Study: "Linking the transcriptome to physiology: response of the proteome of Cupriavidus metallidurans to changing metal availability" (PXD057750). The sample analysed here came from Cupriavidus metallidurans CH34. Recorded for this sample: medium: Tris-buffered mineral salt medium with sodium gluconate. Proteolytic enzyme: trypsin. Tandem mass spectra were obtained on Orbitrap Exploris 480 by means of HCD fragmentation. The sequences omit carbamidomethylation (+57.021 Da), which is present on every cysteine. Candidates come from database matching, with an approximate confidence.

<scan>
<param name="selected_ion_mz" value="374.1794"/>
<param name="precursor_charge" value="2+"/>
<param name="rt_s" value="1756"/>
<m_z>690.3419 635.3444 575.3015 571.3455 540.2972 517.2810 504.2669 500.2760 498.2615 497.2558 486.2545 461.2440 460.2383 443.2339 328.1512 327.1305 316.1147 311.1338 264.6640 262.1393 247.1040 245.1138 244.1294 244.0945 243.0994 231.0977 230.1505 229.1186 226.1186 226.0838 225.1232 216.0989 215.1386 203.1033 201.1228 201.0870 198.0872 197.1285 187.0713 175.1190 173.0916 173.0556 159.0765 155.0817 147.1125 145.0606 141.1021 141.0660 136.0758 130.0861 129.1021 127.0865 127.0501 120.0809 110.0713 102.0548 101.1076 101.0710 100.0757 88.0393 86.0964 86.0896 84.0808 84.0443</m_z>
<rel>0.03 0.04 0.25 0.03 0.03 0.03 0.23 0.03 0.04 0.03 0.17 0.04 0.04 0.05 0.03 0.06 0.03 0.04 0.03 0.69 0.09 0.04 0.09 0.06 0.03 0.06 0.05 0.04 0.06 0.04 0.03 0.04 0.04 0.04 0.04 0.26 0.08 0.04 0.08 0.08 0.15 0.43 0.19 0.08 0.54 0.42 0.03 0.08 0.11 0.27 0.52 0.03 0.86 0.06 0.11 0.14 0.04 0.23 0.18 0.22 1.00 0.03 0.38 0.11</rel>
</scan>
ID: GDAEIDK
Confidence: confident
Modifications: none; Precursor mass error: -0.5 ppm; Explained intensity: 69%; Bond coverage: 4 of 6; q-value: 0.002; Organism: Cupriavidus metallidurans; Observed mass: 746.344 Da; Specificity: one end was not made by the enzyme
Ions assigned: y1 +K = 147.1125, y2 +D = 262.1393, y4 +EI = 504.2669, y5 +A = 575.3015, b2 +GD = 173.0556, b3 +A = 244.0945, y1-H2O = 129.1021, y1-NH3 = 130.0861, y2-H2O = 244.1294, y2-NH3 = 245.1138, y4-H2O = 486.2545, b3-H2O = 226.0838, a2 = 145.0606, a3 = 216.0989, DA-CO internal = 159.0765, AE-CO internal = 173.0916, DA internal = 187.0713, AE internal = 201.0870, ID-CO internal = 201.1228, ID internal = 229.1186, DAE internal = 316.1147, imm. E-H2O = 84.0443, imm. K-NH3 = 84.0808, imm. L/I = 86.0964, imm. D = 88.0393, imm. K = 101.1076, imm. E = 102.0548